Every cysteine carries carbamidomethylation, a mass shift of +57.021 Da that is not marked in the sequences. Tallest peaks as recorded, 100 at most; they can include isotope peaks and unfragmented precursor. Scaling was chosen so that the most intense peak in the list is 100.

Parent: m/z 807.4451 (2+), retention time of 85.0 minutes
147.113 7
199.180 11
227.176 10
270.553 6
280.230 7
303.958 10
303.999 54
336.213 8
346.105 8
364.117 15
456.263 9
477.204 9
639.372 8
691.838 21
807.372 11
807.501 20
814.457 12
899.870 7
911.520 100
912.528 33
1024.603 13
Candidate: LLSEM(+15.99)LPPSVAEALK, probability 90%
Calculated mass: 1612.8746 Da; Share of listed intensity explained: 59%; Backbone bonds with an ion: 4 of 14; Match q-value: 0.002; Protein match: Retinal guanylyl cyclase 2 isoform X1 (gucy2f, A0AC58H9Z6); Position in protein: 857-871; Measured neutral mass: 1612.876 Da; Stretches of unproven order: S3-M5, P7-L14
Labelled peaks:
  147.113 y(1)
  199.180 a(2)
  227.176 b(2)
  346.105 internal-SEM(+15.99)-H2O
  364.117 internal-SEM(+15.99)
  456.263 y(9)(2+)
  477.204 internal-LSEM(+15.99)
  639.372 b(6)-CH4SO
  911.520 y(9)
  912.528 y(9)+i
  1024.603 y(10)

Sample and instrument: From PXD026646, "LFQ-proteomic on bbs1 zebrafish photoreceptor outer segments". The biological material was derived from Danio rerio. The sample: material: photoreceptor outer segments (retina); genotype: bbs1 knockout; time: adult, 5 months; extract: sucrose gradient enriched outer segments. The peptides come from proteins digested with trypsin. The mass spectrometer used was Q Exactive HF, with HCD as the fragmentation method.